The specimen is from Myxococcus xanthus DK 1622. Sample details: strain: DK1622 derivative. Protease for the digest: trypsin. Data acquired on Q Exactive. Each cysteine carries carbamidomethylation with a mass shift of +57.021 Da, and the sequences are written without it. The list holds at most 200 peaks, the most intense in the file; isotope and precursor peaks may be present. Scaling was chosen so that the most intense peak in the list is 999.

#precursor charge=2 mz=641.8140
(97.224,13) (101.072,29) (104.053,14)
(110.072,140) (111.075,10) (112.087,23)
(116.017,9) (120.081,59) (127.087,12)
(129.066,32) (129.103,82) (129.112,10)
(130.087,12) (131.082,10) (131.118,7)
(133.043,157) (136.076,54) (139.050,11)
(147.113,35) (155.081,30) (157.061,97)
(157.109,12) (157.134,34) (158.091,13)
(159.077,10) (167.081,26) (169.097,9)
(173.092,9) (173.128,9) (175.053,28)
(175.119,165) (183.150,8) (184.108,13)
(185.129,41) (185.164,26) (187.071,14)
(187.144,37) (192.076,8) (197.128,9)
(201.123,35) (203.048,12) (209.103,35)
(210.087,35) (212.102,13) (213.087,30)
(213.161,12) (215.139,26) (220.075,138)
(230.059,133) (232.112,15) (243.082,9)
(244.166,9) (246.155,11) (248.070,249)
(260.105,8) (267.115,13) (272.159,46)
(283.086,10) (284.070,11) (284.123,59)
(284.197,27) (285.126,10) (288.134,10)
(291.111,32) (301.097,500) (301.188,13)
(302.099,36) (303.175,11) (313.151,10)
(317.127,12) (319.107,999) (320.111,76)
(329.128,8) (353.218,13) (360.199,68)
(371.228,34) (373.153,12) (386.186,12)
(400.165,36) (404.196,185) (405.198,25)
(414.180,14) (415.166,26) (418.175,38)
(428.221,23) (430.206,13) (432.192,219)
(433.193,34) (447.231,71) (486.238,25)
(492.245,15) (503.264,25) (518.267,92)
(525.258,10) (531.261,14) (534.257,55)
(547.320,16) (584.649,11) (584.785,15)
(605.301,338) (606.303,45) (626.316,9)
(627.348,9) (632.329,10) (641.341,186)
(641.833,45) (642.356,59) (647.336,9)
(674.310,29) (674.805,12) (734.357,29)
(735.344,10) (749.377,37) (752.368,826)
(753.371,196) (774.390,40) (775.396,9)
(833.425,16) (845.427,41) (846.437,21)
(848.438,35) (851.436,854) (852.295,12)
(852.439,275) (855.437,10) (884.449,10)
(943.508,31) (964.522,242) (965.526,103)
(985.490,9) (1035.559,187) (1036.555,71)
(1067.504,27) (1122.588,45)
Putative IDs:
* CSAIVFSASGGAR (very strong, 99%)
Modifications: only the fixed ones | Error: -0.1 ppm | Explained intensity: 77% | Cleavages seen: 12 of 12 | From protein: Acetyl-coenzyme A carboxylase carboxyl transferase subunit beta (accD, Q1D8V2) | Position in protein: 159-171 | Neutral mass: 1281.613 Da
Matched peaks: 319.107 (b3+) | 851.436 (y9+) | 752.368 (y8+) | 301.097 (b3-H2O+) | 605.301 (y7+) | 852.439 (y9+ M+1) | 248.070 (b2+) | 964.522 (y10+) | 432.192 (b4+) | 753.371 (y8+ M+1) | 1035.559 (y11+) | 404.196 (a4+) | 175.119 (y1+) | 133.043 (a1+) | 220.075 (a2+) | 230.059 (b2-H2O+) | 965.526 (y10+ M+1) | 518.267 (y6+) | 320.111 (b3+ M+1) | 1036.555 (y11+ M+1) | 447.231 (y5+) | 360.199 (y4+) | 120.081 (immonium F) | 272.159 (internal-SAI) | 1122.588 (y12+) | 606.303 (y7+ M+1) | 185.129 (internal-AI) | 302.099 (b3-H2O+ M+1) | 157.134 (internal-AI-CO) | 371.228 (internal-SAIV) | 433.193 (b4+ M+1) | 291.111 (a3+) | 129.066 (internal-GA) | 734.357 (y8-H2O+) | 101.072 (internal-GA-CO) | 284.197 (internal-AIV) | 185.164 (internal-IV-CO) | 503.264 (a5+) | 405.198 (a4+ M+1) | 112.087 (immonium R-NH3) | 833.425 (y9-H2O+) | 414.180 (b4-H2O+) | 531.261 (b5+) | 430.206 (y5-NH3+) | 158.091 (y1-NH3+) | 157.109 (y1-H2O+) | 213.161 (internal-IV) | 246.155 (y2+) | 303.175 (y3+) | 131.082 (internal-SA-CO) | 159.077 (internal-SA) | 129.112 (immonium R) | 735.344 (y8-NH3+)